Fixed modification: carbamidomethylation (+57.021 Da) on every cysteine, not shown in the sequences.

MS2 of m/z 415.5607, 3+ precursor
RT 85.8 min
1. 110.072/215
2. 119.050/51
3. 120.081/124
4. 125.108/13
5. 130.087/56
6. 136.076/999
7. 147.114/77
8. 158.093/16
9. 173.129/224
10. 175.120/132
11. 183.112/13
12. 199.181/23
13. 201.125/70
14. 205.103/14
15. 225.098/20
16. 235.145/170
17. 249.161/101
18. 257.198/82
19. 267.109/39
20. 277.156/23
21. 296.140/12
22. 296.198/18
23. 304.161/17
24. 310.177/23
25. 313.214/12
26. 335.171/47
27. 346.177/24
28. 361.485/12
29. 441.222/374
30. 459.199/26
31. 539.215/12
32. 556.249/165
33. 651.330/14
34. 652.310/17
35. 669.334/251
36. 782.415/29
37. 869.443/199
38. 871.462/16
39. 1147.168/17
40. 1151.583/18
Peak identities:
110.072,H immonium
136.076,Y immonium
158.093,y1-NH3
173.129,int(LS-CO)
175.120,y1
183.112,int(LS-H2O)
201.125,int(LS)
235.145,a2
249.161,int(YL-CO)
267.109,int(HE)
277.156,int(YL)
304.161,y2
335.171,y5++
441.222,y3
556.249,y4
652.310,y5-NH3
669.334,y5
782.415,y6
869.443,y7
Best match: VYLSILDHER (high)
Modified residues: none
Mass error: +3.4 ppm
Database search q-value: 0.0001
Source protein: CTP synthase (pyrG, A0AA87NRH1)
Location: 96-105
Neutral mass: 1243.660 Da
Stretches of unproven order: V1-L3

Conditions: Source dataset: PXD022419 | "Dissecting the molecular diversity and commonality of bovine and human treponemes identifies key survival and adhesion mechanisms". Sample details: organism: Treponema sp. T19; material: cell pellet. Proteolytic enzyme: trypsin. Spectrometer: Q Exactive.